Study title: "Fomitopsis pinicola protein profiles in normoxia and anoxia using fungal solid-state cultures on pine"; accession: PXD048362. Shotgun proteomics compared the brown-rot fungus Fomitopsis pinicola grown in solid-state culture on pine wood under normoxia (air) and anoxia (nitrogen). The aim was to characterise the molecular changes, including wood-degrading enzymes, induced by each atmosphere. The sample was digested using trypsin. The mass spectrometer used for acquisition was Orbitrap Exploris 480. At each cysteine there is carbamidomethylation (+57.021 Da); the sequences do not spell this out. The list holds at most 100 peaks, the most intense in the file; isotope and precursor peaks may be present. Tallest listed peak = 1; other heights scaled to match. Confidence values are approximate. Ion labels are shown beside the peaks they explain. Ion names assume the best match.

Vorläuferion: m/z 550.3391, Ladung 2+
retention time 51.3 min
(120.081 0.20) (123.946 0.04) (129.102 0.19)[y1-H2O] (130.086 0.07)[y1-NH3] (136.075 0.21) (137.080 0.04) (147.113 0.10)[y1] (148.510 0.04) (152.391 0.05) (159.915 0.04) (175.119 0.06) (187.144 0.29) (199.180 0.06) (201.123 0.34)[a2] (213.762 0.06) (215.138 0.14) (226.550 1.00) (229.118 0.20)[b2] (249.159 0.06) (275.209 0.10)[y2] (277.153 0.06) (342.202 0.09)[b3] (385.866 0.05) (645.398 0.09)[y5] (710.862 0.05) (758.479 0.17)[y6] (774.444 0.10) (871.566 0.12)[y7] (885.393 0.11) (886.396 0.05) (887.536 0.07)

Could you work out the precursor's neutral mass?
With 1.00728 as the proton mass, (m/z − 1.00728) × 2 = 1098.664 Da.

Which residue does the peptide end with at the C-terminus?
Lysine (K).

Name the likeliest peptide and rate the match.
* DLLIQLEKK [0.99]

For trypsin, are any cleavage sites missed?
Yes: after K8 (1 in all).

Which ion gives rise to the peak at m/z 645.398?
It is y5 at m/z 645.398: the last 5 residues (QLEKK), charge 1+.